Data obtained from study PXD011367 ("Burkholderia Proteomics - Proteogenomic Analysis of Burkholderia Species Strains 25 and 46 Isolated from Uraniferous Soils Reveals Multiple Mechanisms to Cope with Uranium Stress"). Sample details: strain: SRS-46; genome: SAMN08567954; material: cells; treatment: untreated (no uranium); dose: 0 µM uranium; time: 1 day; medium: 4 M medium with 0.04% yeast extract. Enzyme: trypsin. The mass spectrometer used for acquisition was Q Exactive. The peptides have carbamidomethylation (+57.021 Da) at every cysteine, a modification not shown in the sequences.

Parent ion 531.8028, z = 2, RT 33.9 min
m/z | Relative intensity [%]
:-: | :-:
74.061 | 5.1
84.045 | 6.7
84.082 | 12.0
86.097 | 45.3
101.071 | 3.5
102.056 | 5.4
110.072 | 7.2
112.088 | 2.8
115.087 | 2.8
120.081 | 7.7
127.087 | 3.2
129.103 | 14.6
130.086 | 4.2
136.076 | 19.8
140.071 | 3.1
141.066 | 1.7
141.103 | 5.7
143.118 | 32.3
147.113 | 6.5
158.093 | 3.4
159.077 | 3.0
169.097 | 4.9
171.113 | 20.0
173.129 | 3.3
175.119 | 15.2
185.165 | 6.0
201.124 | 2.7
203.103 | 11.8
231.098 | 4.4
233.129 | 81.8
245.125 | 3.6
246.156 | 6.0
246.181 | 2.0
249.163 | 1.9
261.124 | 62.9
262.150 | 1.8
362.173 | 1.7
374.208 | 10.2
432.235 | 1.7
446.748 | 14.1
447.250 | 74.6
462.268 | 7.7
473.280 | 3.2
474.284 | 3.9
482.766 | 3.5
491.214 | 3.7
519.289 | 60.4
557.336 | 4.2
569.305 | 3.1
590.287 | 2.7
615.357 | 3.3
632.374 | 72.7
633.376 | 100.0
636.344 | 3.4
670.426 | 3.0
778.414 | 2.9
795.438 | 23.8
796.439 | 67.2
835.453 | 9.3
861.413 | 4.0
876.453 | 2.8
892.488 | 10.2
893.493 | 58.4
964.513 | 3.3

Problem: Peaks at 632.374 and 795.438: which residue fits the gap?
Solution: The gap is 163.064, which matches tyrosine (Y), residue mass 163.063.

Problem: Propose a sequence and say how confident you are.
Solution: VAPYLGSLSR 99%

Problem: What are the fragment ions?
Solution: {"175.119": "y1", "262.150": "y2", "462.268": "y4", "519.289": "y5", "632.374": "y6", "795.438": "y7", "892.488": "y8", "446.748": "y8(2+)", "171.113": "b2", "158.093": "y1-NH3", "245.125": "y2-NH3", "778.414": "y7-NH3", "143.118": "a2", "374.208": "int. PYL", "86.097": "imm. L/I", "112.088": "imm. R-NH3", "136.076": "imm. Y"}